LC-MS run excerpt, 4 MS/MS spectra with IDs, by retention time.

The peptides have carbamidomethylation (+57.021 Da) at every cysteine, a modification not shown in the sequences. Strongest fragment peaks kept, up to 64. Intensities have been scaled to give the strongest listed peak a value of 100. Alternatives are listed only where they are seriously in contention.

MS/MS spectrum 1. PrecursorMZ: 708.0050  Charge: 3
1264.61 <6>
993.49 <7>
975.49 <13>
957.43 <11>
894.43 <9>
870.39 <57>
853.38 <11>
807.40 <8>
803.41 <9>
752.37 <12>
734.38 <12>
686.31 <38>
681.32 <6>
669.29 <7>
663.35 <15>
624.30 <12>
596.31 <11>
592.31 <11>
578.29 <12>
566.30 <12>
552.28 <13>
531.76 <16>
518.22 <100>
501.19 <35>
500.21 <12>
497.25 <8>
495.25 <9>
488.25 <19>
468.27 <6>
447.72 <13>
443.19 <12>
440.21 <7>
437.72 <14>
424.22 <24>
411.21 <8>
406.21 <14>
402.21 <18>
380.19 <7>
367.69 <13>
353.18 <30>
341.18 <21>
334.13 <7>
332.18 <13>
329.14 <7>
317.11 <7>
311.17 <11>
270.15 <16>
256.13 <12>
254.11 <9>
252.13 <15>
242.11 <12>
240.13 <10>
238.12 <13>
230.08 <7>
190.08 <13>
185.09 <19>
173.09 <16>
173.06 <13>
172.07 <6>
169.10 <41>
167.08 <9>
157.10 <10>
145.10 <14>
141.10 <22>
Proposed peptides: {"ATPAPSAPAAASATSPSPAPSSGNG": "90%"}
Calculated mass: 2120.9974 Da
Error: -2.0 ppm
Protein: Proteasomal ubiquitin receptor ADRM1 (ADRM1, Q16186)
Residues: 227-251
Peaks accounted for: 141.10 int PA-CO | 145.10 a2 | 157.10 int PS-CO | 167.08 int PS-H2O | 169.10 int PA | 172.07 y2-H2O | 173.06 y2-NH3 | 173.09 b2 | 185.09 int PS | 190.08 y2 | 230.08 y3-NH3 | 238.12 int APS-H2O | 240.13 int APA | 252.13 b3-H2O | 256.13 int APS | 270.15 b3 | 311.17 int APAA | 317.11 y4-NH3 | 329.14 int PSSG | 334.13 y4 | 341.18 b4 | 353.18 int PAPS | 424.22 int PAPSA | 440.21 int PAPSS | 443.19 int PSSGN | 495.25 int PSAPAA | 500.21 y6-H2O | 501.19 y6-NH3 | 518.22 y6 | 578.29 b7-H2O | 596.31 b7 | 669.29 y8-NH3 | 686.31 y8 | 853.38 y10-NH3 | 870.39 y10 | 957.43 y11 | 975.49 b12-H2O | 993.49 b12

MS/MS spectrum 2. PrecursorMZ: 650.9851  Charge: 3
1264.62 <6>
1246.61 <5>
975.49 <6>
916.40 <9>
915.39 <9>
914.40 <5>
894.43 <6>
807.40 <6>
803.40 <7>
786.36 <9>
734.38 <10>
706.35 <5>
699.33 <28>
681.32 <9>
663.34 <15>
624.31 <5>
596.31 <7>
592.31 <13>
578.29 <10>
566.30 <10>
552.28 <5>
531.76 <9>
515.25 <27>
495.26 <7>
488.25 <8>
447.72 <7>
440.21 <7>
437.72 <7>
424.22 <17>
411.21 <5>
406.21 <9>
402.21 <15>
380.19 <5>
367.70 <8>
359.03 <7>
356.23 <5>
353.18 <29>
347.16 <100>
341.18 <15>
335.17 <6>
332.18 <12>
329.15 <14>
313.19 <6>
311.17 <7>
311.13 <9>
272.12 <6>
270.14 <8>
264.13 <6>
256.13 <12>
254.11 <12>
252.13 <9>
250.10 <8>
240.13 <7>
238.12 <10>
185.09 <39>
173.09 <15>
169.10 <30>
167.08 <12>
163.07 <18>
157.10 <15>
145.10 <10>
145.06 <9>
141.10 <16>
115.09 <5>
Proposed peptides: {"ATPAPSAPAAASATSPSPAPSSG": "90%"}
Calculated mass: 1949.9330 Da
Error: +0.2 ppm
Protein: Proteasomal ubiquitin receptor ADRM1 (ADRM1, Q16186)
Residues: 227-249
Peaks accounted for: 145.06 y2-H2O | 145.10 a2 | 163.07 y2 | 173.09 b2 | 238.12 int APS-H2O | 240.13 int APA | 250.10 y3 | 252.13 b3-H2O | 254.11 int SPS-H2O | 256.13 int APS | 270.14 b3 | 272.12 int SPS | 311.17 int APAA | 313.19 a4 | 329.15 y4-H2O | 341.18 b4 | 347.16 y4 | 353.18 int PAPS | 424.22 int PAPSA | 440.21 int PAPSS | 515.25 y6 | 578.29 b7-H2O | 596.31 b7 | 681.32 y8-H2O | 699.33 y8 | 786.36 y9 | 975.49 b12-H2O

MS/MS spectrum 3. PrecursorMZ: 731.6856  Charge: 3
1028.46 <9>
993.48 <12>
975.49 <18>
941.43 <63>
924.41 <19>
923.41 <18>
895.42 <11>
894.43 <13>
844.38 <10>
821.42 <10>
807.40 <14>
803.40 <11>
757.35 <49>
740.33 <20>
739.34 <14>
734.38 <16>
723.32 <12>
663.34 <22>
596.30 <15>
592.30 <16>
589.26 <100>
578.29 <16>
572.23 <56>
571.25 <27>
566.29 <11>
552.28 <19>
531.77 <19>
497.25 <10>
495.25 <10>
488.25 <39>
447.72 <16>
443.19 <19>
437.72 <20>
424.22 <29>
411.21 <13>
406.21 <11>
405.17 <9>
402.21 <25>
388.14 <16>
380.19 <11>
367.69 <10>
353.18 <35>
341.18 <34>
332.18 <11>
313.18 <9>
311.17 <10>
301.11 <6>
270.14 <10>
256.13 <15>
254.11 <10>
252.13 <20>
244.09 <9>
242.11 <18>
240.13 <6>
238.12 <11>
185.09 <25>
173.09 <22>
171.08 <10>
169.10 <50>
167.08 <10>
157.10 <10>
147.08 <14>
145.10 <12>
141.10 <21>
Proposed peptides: {"ATPAPSAPAAASATSPSPAPSSGNGA": "90%"}
Calculated mass: 2192.0346 Da
Error: +0.2 ppm
Protein: Proteasomal ubiquitin receptor ADRM1 (ADRM1, Q16186)
Residues: 227-252
Peaks accounted for: 141.10 int PA-CO | 145.10 a2 | 147.08 y2 | 157.10 int PS-CO | 167.08 int PS-H2O | 169.10 int PA | 173.09 b2 | 185.09 int PS | 238.12 int APS-H2O | 240.13 int APA | 244.09 y3-NH3 | 252.13 b3-H2O | 256.13 int APS | 270.14 b3 | 301.11 y4-NH3 | 311.17 int APAA | 313.18 a4 | 341.18 b4 | 353.18 int PAPS | 388.14 y5-NH3 | 405.17 y5 | 424.22 int PAPSA | 443.19 int PSSGN | 495.25 int PSAPAA | 571.25 y7-H2O | 572.23 y7-NH3 | 578.29 b7-H2O | 589.26 y7 | 596.30 b7 | 739.34 y9-H2O | 757.35 y9 | 844.38 y10 | 923.41 y11-H2O | 924.41 y11-NH3 | 941.43 y11 | 975.49 b12-H2O | 1028.46 y12

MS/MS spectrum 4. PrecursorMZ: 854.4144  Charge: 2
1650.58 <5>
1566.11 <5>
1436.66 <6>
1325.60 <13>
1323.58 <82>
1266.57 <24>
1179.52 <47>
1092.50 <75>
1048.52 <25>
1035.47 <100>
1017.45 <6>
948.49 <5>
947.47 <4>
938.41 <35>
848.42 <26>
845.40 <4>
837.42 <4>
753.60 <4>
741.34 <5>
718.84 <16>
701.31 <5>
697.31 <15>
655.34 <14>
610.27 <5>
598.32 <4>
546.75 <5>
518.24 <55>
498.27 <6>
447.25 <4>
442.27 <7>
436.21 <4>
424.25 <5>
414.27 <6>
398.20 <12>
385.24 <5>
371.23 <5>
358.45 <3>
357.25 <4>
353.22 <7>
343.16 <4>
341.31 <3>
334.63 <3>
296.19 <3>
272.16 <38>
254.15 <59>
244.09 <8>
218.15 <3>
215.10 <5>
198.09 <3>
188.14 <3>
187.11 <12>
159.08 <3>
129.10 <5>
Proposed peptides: {"ASLLGSSGPPGSSSSSSSR": "99%"}
Calculated mass: 1706.8071 Da
Error: +4.2 ppm
Protein: Proteasomal ubiquitin receptor ADRM1 (ADRM1, Q16186)
Residues: 192-210
Peaks accounted for: 159.08 b2 | 254.15 b3-H2O | 272.16 b3 | 357.25 a4 | 371.23 int SLLG | 385.24 b4 | 424.25 b5-H2O | 436.21 y4 | 442.27 b5 | 518.24 y11 2+ | 546.75 y12 2+ | 598.32 b7-H2O | 610.27 y6 | 655.34 b8-H2O | 697.31 y7 | 718.84 y16 2+ | 845.40 parent-H2O 2+ | 938.41 y10 | 1017.45 y11-H2O | 1035.47 y11 | 1092.50 y12 | 1179.52 y13 | 1266.57 y14 | 1323.58 y15 | 1436.66 y16

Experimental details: The sample is from Homo sapiens. Peptides were fragmented with HCD.